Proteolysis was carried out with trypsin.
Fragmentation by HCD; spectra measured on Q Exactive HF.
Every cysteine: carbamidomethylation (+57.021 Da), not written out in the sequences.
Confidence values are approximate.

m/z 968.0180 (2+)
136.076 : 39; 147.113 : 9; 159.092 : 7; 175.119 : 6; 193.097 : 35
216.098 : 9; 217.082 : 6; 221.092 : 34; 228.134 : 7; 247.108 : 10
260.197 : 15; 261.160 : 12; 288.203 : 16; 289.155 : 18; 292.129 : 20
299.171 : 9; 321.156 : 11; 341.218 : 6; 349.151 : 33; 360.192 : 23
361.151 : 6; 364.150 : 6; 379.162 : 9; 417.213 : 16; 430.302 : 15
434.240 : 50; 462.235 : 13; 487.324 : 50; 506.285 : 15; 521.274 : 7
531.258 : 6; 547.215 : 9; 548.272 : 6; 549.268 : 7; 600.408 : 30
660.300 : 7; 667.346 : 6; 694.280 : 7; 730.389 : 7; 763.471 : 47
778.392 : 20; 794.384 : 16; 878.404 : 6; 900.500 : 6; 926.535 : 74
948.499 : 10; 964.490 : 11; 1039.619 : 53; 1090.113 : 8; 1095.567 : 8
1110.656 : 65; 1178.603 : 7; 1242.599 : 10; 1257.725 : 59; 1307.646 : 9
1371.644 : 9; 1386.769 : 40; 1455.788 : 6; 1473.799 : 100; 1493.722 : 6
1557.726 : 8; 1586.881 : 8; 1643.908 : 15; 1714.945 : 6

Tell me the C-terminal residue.
The residue is lysine (K).

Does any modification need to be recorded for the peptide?
Negative.

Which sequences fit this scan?
GYAGLSEFALYYIGGIIK
Probability: 0.99

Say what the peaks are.
mz,ion
1473.799,y13
926.535,y8
1110.656,y10
1257.725,y11
1039.619,y9
487.324,y5
434.240,a5
763.471,y7
1386.769,y12
136.076,immonium Y
193.097,a2
221.092,b2
349.151,b4
600.408,y6
292.129,b3
1643.908,y15
260.197,y2
430.302,y4
462.235,b5
321.156,a4
147.113,y1
1586.881,y14
660.300,b7-H2O
549.268,b6
521.274,a6
228.134,internal-IGG
878.404,b9-H2O
341.218,internal-IGGI
217.082,internal-SE
1714.945,y16
531.258,b6-H2O
1455.788,y13-H2O
364.150,internal-SEF